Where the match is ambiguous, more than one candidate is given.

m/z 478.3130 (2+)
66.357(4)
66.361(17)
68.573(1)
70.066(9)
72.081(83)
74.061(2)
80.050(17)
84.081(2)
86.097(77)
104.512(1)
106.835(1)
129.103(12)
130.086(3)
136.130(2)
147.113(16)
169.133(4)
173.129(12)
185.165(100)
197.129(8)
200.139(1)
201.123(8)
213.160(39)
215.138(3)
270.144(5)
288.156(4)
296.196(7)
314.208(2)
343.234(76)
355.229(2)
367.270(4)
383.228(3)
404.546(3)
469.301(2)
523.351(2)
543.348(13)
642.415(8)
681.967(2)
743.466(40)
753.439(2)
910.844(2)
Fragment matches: 70.066 -> immonium P | 72.081 -> immonium V | 74.061 -> immonium T | 84.081 -> immonium K-17 | 86.097 -> immonium L/I | 129.103 -> y1-18 | 130.086 -> y1-17 | 147.113 -> y1 | 169.133 -> internal-PV-28 | 173.129 -> internal-TV-28 | 185.165 -> a2 | 197.129 -> internal-PV | 201.123 -> internal-TV | 213.160 -> b2 | 215.138 -> internal-LT | 270.144 -> internal-TVS-18 | 288.156 -> internal-TVS | 296.196 -> b3-18 | 314.208 -> b3 | 343.234 -> y3 | 543.348 -> y5 | 642.415 -> y6 | 743.466 -> y7
Proposed sequence: VLTVSIPVK
Certainty: 99%
PTMs: none; Chemical formula: C45H82N10O12; Calculated monoisotopic mass: 954.6114 Da; Cleavages seen: 5 of 8; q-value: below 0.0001; Species: Nitrososphaera viennensis; Observed mass: 954.611 Da

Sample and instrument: The analysed material came from Nitrososphaera viennensis EN76. The protein sample was treated with trypsin for digestion. The instrument used was Q Exactive Plus. Fragments with a clear isotope pattern were recalculated as singly charged ions.